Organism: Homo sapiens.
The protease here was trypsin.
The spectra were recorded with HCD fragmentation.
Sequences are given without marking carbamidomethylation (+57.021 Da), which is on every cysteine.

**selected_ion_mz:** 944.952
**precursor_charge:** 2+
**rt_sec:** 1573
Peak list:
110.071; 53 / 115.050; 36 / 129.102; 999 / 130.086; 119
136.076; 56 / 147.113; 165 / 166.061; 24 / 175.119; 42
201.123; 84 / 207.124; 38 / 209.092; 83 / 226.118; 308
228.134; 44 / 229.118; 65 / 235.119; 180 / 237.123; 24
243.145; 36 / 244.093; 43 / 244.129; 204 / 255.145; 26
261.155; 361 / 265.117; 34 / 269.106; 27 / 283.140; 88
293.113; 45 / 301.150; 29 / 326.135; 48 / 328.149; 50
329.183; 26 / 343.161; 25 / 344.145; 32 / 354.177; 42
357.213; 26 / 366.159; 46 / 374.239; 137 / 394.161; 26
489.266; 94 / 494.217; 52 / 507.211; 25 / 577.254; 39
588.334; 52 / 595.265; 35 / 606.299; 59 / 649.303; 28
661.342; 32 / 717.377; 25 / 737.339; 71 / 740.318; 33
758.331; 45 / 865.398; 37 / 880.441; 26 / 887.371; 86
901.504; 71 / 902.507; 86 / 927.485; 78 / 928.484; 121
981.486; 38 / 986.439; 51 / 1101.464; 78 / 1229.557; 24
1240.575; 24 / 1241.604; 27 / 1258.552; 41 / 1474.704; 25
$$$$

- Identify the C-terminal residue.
  K = lysine.

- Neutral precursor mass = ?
  1887.889 Da; that is (m/z − 1.00728) times 2.

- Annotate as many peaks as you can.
  imm H (110.071), b1 (115.050), y1-18 (129.102), y1-17 (130.086), imm Y (136.076), y1 (147.113), y2-18 (243.145), y2-17 (244.129), y2 (261.155), int. GDK (301.150), int. EVD-18 (326.135), int. DLN (343.161), int. EVD (344.145), y3-17 (357.213), int. PHM (366.159), y3 (374.239), int. TYE (394.161), y4 (489.266), int. PHMQ (494.217), int. YEVD (507.211), y5 (588.334), int. PHMQT (595.265), b6 (649.303), y6 (717.377), b13^2+ (758.331), y7 (880.441), y8 (981.486), y12 (1474.704)

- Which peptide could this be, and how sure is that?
  (carb)-AGDKPHMQTYEVDLNK (almost certain, 99%)

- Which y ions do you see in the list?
  y1, y2, y3, y4, y5, y6, y7, y8 and y12.

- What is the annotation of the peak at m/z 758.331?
  m/z 758.331 is identified as b13^2+, representing the first 13 residues (AGDKPHMQTYEVD), charge 2+.